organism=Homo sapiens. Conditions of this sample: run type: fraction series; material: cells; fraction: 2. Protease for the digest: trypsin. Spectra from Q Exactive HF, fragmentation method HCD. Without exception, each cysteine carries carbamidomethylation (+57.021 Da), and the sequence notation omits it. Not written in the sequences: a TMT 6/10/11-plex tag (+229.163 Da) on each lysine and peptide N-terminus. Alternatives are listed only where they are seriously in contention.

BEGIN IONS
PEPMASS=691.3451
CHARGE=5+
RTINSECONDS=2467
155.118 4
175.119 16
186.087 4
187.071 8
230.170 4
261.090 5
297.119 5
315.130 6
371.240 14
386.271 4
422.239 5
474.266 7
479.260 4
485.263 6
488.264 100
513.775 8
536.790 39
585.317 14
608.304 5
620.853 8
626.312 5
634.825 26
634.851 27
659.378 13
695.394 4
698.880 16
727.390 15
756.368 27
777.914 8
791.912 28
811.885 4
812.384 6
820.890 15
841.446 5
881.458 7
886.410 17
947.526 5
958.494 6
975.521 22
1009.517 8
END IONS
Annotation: y1 +R at 175.119, y3 +PV at 371.240, y9^2 at 485.263, y10^2 +G at 513.775, y12^2 +NQ at 634.825, y15^2 +GAD at 756.368, y16^2 +E at 820.890, y17^2 +M at 886.410, b1 +R at 386.271, b6 at 975.521, b6^2 at 488.264, b7^2 +P at 536.790, b8^2 +P at 585.317, b9^2 +V at 634.851, b10^2 +Q at 698.880, b11^2 +G at 727.390, b12^2 +E at 791.912, b13^2 +V at 841.446, y6-NH3 at 695.394, y8-NH3 at 881.458, y10-NH3 at 1009.517, y12-NH3^2 at 626.312, y16-H2O^2 at 811.885, y16-NH3^2 at 812.384, b5-H2O^2 at 422.239, b6-NH3 at 958.494, b6-H2O^2 at 479.260, a6 at 947.526, int QG at 186.087, int GE at 187.071, int ME at 261.090, int QGE-H2O at 297.119, int QGE at 315.130, int PPVQGE at 608.304, whole tag at 230.170
Candidate sequences:
1. RPQYSNPPVQGEVMEGADNQGAGEQGRPVR, near certain
Mods: only the fixed ones
Molecular formula: C141[13C]4H231N46[15N]O49S
Explained intensity: 92%
Cleavages seen: 16 of 29
Order taken from the database: P2-N6, G16-D18, N19-Q20, A22-R27, P28-V29